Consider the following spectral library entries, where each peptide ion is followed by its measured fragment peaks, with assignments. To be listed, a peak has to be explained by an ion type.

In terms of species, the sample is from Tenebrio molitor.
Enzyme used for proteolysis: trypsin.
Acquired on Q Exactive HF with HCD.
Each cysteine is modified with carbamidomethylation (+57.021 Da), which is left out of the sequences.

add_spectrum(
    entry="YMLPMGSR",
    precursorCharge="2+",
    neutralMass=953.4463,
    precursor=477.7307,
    ions=[(136.0758,520,"Y immonium"),(175.1189,179,"y1"),(267.1160,784,"a2"),(274.1361,236,"y5++"),(295.1109,357,"b2"),(319.1711,65,"y3"),(450.2122,107,"y4"),(530.2412,89,"y5-NH3"),(547.2660,1000,"y5"),(660.3509,405,"y6"),(791.3893,105,"y7")]
)
Estimated confidence: very strong

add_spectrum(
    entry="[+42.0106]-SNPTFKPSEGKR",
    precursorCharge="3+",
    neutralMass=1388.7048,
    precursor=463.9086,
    ions=[(120.0812,159,"F immonium"),(130.0500,70,"b1"),(171.1129,126,"int(PT-CO)"),(175.1193,155,"y1"),(180.6213,38,"y3++"),(181.0972,99,"int(PT-H2O)"),(199.1080,108,"int(PT)"),(212.1034,24,"int(NP)"),(221.1284,78,"int(TF-CO)"),(226.0824,161,"b2-H2O"),(244.0939,18,"b2"),(249.1238,32,"int(TF)"),(276.1705,130,"int(FK)"),(328.1657,100,"int(PTF-H2O)"),(337.1858,139,"y6++"),(346.1784,33,"int(PTF)"),(360.2363,116,"y3"),(382.8806,311,"y10+++"),(392.7208,21,"y7-NH3++"),(401.2330,105,"y7++"),(474.2686,38,"int(PTFK)"),(474.7659,72,"y8++"),(489.2807,55,"y4"),(499.2504,28,"int(PSEGK)"),(516.2841,31,"y9-H2O++"),(525.2921,206,"y9++"),(564.8149,45,"y10-H2O++"),(565.3102,47,"y10-NH3++"),(573.8175,373,"y10++"),(576.3097,88,"y5"),(630.8369,21,"y11++"),(655.3553,46,"y6-H2O"),(656.3373,34,"y6-NH3"),(673.3642,1000,"y6"),(801.4612,112,"y7"),(948.5263,100,"y8"),(1049.5712,41,"y9")]
)
Estimated confidence: very strong

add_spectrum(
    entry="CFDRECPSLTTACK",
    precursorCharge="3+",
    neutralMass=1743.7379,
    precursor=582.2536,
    ions=[(120.0809,375,"F immonium"),(129.1023,1000,"y1-H2O"),(130.0864,287,"y1-NH3"),(133.0430,563,"a1"),(147.1127,596,"y1"),(280.1109,407,"a2"),(307.1432,501,"y2"),(378.1802,281,"y3"),(434.6562,135,"b6++"),(479.2279,310,"y4"),(517.6920,132,"b8-H2O++"),(580.2767,631,"y5"),(693.3618,281,"y6"),(708.2736,244,"b5"),(719.3231,173,"y12++"),(780.3940,268,"y7"),(868.3056,433,"b6"),(877.4423,224,"y8"),(1034.3778,141,"b8-H2O")]
)
Estimated confidence: very strong

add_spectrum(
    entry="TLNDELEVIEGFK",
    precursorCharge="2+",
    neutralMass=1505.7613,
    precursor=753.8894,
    ions=[(120.0811,104,"F immonium"),(129.1024,108,"y1-H2O"),(130.0863,45,"y1-NH3"),(147.1129,77,"y1"),(187.1441,1000,"a2"),(197.1284,20,"b2-H2O"),(201.1238,28,"int(EV-CO)"),(202.0820,32,"int(ND-CO)"),(215.1390,240,"b2"),(228.1340,32,"int(LN)"),(229.1180,34,"int(EV)"),(230.0772,176,"int(ND)"),(243.1335,50,"int(EL)"),(245.0777,27,"int(DE)"),(294.1799,35,"y2"),(342.2036,24,"int(LEV)"),(343.1613,27,"int(LND)"),(351.2024,156,"y3"),(358.1609,20,"int(DEL)"),(359.1197,98,"int(NDE)"),(372.1762,20,"int(ELE)"),(427.1862,23,"b4-NH3"),(444.2100,39,"b4"),(462.2346,50,"y4-H2O"),(472.2010,35,"int(LNDE)"),(480.2460,180,"y4"),(487.2066,26,"int(DELE)"),(555.2449,22,"b5-H2O"),(556.2302,21,"b5-NH3"),(593.3300,165,"y5"),(692.3988,157,"y6"),(803.4244,30,"y7-H2O"),(821.4403,222,"y7"),(934.5253,204,"y8"),(1045.5563,29,"y9-H2O"),(1063.5665,113,"y9"),(1275.6135,47,"y11-NH3"),(1292.6357,237,"y11")]
)
Estimated confidence: very strong